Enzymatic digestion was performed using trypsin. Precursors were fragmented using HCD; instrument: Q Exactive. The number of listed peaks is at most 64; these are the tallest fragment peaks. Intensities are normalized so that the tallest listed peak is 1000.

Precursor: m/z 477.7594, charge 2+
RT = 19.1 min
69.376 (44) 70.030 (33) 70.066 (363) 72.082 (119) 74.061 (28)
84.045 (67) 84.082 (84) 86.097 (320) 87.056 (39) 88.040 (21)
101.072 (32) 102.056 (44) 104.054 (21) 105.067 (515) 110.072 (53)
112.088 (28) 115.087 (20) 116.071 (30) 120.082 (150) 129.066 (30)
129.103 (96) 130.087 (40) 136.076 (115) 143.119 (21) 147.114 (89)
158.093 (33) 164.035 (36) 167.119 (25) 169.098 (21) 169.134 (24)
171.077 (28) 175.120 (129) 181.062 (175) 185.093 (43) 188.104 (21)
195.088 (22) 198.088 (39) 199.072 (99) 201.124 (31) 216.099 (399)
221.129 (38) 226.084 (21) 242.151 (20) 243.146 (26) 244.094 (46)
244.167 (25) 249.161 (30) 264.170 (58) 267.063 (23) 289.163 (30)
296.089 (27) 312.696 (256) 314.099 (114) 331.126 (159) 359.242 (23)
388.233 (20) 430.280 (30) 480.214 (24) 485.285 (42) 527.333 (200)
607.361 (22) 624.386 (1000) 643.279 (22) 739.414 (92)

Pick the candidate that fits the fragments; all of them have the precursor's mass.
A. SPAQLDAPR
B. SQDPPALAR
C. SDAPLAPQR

B
Matches among the b and y ions: 2 for A, 10 for B and 1 for C.

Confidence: near certain, 99%
Peaks accounted for: y6 at 624.386; b2 at 216.099; immonium P at 70.066; immonium L/I at 86.097; y6^2 at 312.696; y5 at 527.333; b3 at 331.126; y1 at 175.120; b3-NH3 at 314.099; b2-NH3 at 199.072; y7 at 739.414; immonium Q-NH3 at 84.045; y5^2 at 264.170; int. QD at 244.094; b2-H2O at 198.088; y1-NH3 at 158.093; immonium Q at 101.072; y4 at 430.280; immonium R-NH3 at 112.088; y3 at 359.242; y6-NH3 at 607.361; immonium D at 88.040; int. PA at 169.098; a2 at 188.104